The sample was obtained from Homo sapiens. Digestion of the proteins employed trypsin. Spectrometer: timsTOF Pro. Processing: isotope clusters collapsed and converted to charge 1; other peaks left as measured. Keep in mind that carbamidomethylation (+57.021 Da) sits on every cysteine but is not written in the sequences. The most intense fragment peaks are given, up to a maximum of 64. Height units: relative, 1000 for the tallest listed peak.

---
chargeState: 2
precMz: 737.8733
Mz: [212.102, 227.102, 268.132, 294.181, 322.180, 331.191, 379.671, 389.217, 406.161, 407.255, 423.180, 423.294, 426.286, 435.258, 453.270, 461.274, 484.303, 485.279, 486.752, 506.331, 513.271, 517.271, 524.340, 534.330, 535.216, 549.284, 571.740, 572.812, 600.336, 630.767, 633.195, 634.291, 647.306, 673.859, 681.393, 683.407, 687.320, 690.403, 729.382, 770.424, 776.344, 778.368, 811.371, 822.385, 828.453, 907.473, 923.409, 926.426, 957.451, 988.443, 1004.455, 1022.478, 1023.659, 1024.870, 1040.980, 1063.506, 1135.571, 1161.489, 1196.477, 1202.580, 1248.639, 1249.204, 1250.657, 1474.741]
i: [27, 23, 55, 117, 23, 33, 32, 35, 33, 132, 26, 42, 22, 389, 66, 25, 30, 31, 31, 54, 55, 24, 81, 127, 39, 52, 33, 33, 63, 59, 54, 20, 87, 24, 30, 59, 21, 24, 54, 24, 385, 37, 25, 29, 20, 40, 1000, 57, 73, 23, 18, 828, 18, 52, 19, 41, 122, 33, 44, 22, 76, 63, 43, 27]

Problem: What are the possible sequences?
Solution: EPLIVFEEEDVR 99%

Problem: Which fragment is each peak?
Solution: b2 (227.10) | b3-H2O (322.18) | y6-H2O++ (379.67) | y3 (389.22) | int(FEE) (406.16) | int(PLIV) (423.29) | b4-H2O (435.26) | b4 (453.27) | b5-H2O (534.33) | y5 (647.31) | b6-H2O (681.39) | y6 (776.34) | b7 (828.45) | y7 (923.41) | y8-H2O (1004.46) | y8 (1022.48) | y9 (1135.57) | y10 (1248.64) | parent (1474.74)

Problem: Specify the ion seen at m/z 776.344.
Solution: mz=776.344; ion=y6; description=the last 6 residues (EEEDVR), charge 1+

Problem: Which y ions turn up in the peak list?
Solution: y3, y5, y6, y7, y8, y9 and y10.

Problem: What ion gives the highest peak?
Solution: At m/z 923.409: y7, corresponding to the last 7 residues (FEEEDVR), charge 1+.